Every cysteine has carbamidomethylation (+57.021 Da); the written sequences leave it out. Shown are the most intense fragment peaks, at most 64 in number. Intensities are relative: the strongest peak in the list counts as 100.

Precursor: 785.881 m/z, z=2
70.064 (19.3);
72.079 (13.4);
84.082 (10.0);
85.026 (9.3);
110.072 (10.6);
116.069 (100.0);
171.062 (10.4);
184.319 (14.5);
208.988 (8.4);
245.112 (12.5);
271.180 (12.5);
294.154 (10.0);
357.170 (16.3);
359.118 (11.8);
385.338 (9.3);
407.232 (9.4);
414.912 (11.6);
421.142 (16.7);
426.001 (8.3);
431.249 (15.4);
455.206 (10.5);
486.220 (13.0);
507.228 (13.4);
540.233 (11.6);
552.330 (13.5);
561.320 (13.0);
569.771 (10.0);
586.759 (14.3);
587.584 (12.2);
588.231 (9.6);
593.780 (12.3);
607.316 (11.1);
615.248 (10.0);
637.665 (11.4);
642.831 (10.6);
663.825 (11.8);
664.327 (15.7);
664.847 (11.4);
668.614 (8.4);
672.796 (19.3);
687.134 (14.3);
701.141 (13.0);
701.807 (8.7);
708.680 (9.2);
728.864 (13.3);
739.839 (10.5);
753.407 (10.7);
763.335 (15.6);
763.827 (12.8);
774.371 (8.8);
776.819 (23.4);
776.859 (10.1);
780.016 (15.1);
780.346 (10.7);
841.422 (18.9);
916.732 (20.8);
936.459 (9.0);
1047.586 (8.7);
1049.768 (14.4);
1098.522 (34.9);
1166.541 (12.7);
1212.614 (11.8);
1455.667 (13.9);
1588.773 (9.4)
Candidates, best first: {"GVHIAEYAEQLDEP": 0.70}
Observed mass: 1569.747 Da
Ion assignments: 70.064 (imm(P)), 72.079 (imm(V)), 110.072 (imm(H)), 116.069 (y1), 245.112 (y2), 294.154 (b3), 455.206 (y4-H2O), 486.220 (int EQLD), 607.316 (b6), 663.825 (b12²⁺), 664.327 (b12²⁺ 13C), 776.859 (prec-H2O²⁺), 841.422 (b8), 1098.522 (b10), 1455.667 (b13)

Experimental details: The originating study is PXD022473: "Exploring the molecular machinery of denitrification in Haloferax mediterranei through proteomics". Derived from Haloferax mediterranei ATCC 33500. Recorded for this sample: strain: R-4 (ATCC 33500); material: membrane fraction (detergent micelles); genotype: wild type; treatment: anaerobic with 50 mM nitrate (denitrifying); time: 6 days anaerobic incubation; medium: 20% salt water with 0.5% yeast extract; extract: Triton X-100 solubilised membrane proteins; method: reversed-phase peptide LC, positive ESI QTOF, Auto MS/MS. enzyme=trypsin. Acquired with CID fragmentation.